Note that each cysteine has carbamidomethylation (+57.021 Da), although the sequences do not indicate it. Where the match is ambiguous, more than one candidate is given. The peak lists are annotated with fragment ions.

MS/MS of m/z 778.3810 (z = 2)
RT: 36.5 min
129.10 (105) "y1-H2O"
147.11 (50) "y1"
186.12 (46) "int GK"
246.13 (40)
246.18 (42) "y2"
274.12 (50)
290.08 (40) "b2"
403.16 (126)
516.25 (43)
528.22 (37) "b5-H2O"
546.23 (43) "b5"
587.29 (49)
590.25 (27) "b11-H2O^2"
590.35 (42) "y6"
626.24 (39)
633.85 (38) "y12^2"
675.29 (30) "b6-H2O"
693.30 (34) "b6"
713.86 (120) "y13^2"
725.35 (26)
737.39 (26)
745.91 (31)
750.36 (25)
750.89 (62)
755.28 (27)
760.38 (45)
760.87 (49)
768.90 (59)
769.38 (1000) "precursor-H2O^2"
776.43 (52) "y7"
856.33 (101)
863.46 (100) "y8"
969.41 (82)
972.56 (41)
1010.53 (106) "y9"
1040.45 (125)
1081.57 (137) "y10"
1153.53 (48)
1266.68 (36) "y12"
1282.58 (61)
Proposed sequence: ECGKAFSWGSSLVK (secure, 99%)
Mods: only the fixed ones
Monoisotopic mass: 1554.7501 Da
Precursor error: -1.7 ppm
Share of listed intensity explained: 64%
Observed mass: 1554.747 Da
Residues whose order the peaks leave open: G3-K4, G9-L12

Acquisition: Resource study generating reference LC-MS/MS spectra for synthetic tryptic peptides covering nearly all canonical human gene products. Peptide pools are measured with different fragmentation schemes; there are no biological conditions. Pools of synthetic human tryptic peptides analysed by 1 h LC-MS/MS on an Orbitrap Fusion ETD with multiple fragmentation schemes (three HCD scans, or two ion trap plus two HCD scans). The sample: run type: standard. Which fragmentation method? HCD. Sample: chemically synthesised peptides.